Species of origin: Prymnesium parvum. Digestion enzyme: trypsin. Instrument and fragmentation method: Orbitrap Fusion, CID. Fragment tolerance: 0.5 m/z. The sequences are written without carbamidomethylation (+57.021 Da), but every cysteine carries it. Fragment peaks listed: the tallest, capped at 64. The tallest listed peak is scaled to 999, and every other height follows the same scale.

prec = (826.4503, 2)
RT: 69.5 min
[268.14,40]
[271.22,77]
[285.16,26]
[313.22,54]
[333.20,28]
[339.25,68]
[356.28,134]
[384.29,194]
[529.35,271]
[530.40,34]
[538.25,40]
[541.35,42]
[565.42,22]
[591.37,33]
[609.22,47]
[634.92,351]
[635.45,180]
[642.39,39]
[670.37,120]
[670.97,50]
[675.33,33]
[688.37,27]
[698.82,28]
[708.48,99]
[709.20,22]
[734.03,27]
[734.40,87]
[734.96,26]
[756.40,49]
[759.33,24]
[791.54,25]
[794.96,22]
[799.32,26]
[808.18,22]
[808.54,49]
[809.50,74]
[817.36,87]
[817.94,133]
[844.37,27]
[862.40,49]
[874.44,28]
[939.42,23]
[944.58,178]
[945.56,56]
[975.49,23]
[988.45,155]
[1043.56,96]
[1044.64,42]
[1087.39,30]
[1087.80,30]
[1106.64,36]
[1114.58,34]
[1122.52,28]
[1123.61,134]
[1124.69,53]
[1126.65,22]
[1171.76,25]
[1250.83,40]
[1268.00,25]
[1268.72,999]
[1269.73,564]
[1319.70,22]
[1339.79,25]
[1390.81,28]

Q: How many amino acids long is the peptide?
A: Its length is 18 residues.

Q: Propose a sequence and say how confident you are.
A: {"LAAGAPGAVTSNLPVADK": "very strong"}

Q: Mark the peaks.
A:
m/z 333.20: y3
m/z 529.35: y5
m/z 642.39: y6
m/z 756.40: y7
m/z 944.58: y9
m/z 1043.56: y10
m/z 1114.58: y11
m/z 1171.76: y12
m/z 1268.72: y13
m/z 634.92: y13(2+)
m/z 1339.79: y14
m/z 670.37: y14(2+)
m/z 734.40: y16(2+)
m/z 313.22: b4
m/z 384.29: b5
m/z 538.25: b7
m/z 708.48: b9
m/z 809.50: b10
m/z 1123.61: b13
m/z 1319.70: b15
m/z 1390.81: b16
m/z 591.37: b8-H2O
m/z 791.54: b10-H2O
m/z 1106.64: b13-NH3
m/z 285.16: a4
m/z 356.28: a5
m/z 817.36: parent-H2O(2+)
m/z 530.40: y5 13C
m/z 945.56: y9 13C
m/z 1044.64: y10 13C
m/z 1124.69: b13 13C
m/z 1269.73: y13 13C